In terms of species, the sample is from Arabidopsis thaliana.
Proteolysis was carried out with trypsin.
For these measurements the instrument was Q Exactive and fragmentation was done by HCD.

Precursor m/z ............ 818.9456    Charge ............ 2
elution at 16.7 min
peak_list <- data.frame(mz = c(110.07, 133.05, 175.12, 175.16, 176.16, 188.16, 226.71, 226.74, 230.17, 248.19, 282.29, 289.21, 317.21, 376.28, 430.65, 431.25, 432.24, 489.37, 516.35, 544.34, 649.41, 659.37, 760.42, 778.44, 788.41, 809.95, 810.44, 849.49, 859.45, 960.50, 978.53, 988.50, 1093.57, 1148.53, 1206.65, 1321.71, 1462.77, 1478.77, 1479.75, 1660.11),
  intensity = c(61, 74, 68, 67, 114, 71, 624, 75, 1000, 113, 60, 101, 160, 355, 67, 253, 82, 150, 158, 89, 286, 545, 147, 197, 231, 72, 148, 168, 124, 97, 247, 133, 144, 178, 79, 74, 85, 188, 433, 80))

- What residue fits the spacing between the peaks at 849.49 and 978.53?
  A residue mass of 129.04, that of glutamate (E), matches the observed gap of 129.04.

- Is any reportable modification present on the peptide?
  Yes. To be listed: a TMT 6/10/11-plex tag on the N-terminus, carbamidomethylation on C8 and a TMT 6/10/11-plex tag on K10.

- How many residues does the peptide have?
  It has 10 residues.

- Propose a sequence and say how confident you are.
  (tmt)-SNIDEAEC(cam)LK(tmt)
Reliability: 0.99

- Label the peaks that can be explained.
  immonium C(cam) at 133.05, tag ion at 230.17, a1+ at 289.21, b1+ at 317.21, y1+ at 376.28, b2+ at 431.25, y2+ at 489.37, a3+ at 516.35, b3+ at 544.34, y3+ at 649.41, b4+ at 659.37, y4-H2O+ at 760.42, y4+ at 778.44, b5+ at 788.41, precursor-H2O++ at 809.95, precursor-NH3++ at 810.44, y5+ at 849.49, b6+ at 859.45, y6-H2O+ at 960.50, y6+ at 978.53, b7+ at 988.50, y7+ at 1093.57, b8+ at 1148.53, y8+ at 1206.65